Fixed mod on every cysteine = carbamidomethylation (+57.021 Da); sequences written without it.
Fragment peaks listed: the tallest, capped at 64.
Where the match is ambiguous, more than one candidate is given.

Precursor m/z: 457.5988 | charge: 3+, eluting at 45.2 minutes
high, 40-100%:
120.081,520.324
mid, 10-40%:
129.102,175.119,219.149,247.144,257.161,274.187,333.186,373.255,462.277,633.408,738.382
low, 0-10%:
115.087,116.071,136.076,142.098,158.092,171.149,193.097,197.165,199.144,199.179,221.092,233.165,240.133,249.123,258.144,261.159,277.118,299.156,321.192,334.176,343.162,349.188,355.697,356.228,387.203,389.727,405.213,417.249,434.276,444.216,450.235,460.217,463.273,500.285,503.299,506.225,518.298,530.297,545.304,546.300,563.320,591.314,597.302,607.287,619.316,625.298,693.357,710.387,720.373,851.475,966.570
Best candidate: FEKGYLIFVVR
Probability: 0.99
Molecular formula: C68H103N15O15
Calculated mass: 1369.7758 Da
Share of listed intensity explained: 79%
Measured neutral mass: 1369.775 Da
Residues whose order the peaks leave open: F1-E2, G4-Y5
Fragment ions: 175.12 [y1 +R] | 274.19 [y2 +V] | 373.26 [y3 +V] | 520.32 [y4 +F] | 633.41 [y5 +I] | 966.57 [y8 +GYL] | 277.12 [b2 +FE] | 405.21 [b3 +K] | 625.30 [b5 +GY] | 738.38 [b6 +L] | 158.09 [y1-17] | 257.16 [y2-17] | 356.23 [y3-17] | 503.30 [y4-17] | 387.20 [b3-18] | 607.29 [b5-18] | 720.37 [b6-18] | 249.12 [a2] | 597.30 [a5] | 710.39 [a6] | 171.15 [internal VV-28] | 193.10 [internal GY-28] | 199.14 [internal VV] | 219.15 [internal FV-28] | 221.09 [internal GY] | 233.17 [internal IF-28] | 240.13 [internal EK-18] | 247.14 [internal FV] | 258.14 [internal EK] | 261.16 [internal IF] | 334.18 [internal GYL] | 349.19 [internal KGY] | 120.08 [Imm-F] | 136.08 [Imm-Y]

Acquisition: Conditions of this sample: run type: standard. Fragmentation technique: HCD. No biological sample was used; the peptides were synthesised.